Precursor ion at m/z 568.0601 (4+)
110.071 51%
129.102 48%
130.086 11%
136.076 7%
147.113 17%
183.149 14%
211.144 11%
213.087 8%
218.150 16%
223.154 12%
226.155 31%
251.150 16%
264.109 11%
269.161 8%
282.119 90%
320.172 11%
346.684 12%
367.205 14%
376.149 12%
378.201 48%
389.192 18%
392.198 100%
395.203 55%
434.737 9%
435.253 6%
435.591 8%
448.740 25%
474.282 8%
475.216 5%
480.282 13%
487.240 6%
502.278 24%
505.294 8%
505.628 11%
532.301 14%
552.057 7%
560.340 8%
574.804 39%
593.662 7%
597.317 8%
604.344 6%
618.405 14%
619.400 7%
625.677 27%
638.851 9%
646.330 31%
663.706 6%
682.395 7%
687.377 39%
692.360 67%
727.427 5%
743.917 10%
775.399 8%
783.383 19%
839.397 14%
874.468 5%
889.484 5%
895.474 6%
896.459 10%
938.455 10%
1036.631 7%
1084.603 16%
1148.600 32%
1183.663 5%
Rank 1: SGHIPPGHIPKPIVM[+15.9949]PDYVAK [0.99]
Modifications: oxidation on M15; Formula: C105H165N27O27S; Precursor mass error: +1.1 ppm; Protein: MARVEL domain-containing protein 2 (MARVELD2, Q8N4S9); Residues: 425-445; Species: Homo sapiens; Measured neutral mass: 2268.211 Da; Order not shown by the fragments: S1-H3, P6-G7, P12-V14, P16-D17, Y18-V19
Explained peaks: 110.07 [H immonium] | 129.10 [y1-H2O] | 130.09 [y1-NH3] | 136.08 [Y immonium] | 147.11 [y1] | 183.15 [internal-IP-CO] | 211.14 [internal-IP] | 213.09 [internal-PD] | 218.15 [y2] | 223.15 [internal-HI-CO] | 226.16 [internal-PK] | 251.15 [internal-HI] | 264.11 [b3-H2O] | 282.12 [b3] | 346.68 [y6 2+] | 376.15 [internal-PDY] | 389.19 [internal-PPGH] | 392.20 [b8 2+] | 395.20 [b4] | 448.74 [b9 2+] | 475.22 [internal-PDYV] | 480.28 [y4] | 502.28 [internal-PPGHI] | 552.06 [prec-CH4SO 4+] | 574.80 [y10 2+] | 597.32 [b17 3+] | 625.68 [y17 3+] | 638.85 [y11 2+] | 646.33 [b7] | 682.40 [internal-PKPIVM[+15.9949]] | 687.38 [y12 2+] | 692.36 [y6] | 743.92 [y13 2+] | 775.40 [y7-CH4SO] | 783.38 [b8] | 839.40 [y7] | 874.47 [y8-CH4SO] | 889.48 [y16 2+] | 895.47 [b17 2+] | 1084.60 [y10-CH4SO] | 1148.60 [y10]

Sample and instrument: In terms of species, the sample is from Homo sapiens. Ion dissociation was performed by HCD.